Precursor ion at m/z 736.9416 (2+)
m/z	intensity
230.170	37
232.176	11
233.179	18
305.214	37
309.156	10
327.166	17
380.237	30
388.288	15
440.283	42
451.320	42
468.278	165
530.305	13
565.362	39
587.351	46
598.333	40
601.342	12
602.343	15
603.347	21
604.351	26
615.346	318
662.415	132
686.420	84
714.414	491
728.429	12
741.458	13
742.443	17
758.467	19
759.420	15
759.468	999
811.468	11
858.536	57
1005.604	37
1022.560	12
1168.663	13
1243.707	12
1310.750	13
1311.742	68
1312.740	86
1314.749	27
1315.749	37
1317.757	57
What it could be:
1. [+304.2071]-YFVPPNK[+304.2071] [99%]
Mods: a TMTpro tag on the N-terminus and a TMTpro tag on K7
Theoretical neutral mass: 1471.8684 Da
Precursor mass error: +0.1 ppm
Matched intensity: 82%
Bonds covered: 6 of 6
Source protein: Pyruvate dehydrogenase phosphatase regulatory subunit, mitochondrial (Pdpr, Q7TSQ8)
Neutral mass: 1471.869 Da
Order taken from the database: none
Fragment assignments:
305.214 → tag ion
309.156 → int(PPN)
380.237 → y4 2+
440.283 → a1
451.320 → y1
468.278 → b1
565.362 → y2
587.351 → a2
615.346 → b2
662.415 → y3
686.420 → a3
714.414 → b3
728.429 → precursor-NH3 2+
741.458 → y4-H2O
742.443 → y4-NH3
759.468 → y4
811.468 → b4
858.536 → y5
1005.604 → y6
1022.560 → b6

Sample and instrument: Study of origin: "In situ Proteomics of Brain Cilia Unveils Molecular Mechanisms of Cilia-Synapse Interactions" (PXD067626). Species sampled: Mus musculus. Conditions of this sample: extract: streptavidin-enriched biotinylated proteins; fraction: fraction 10. Digestion was done with trypsin. Fragment ions were generated by HCD.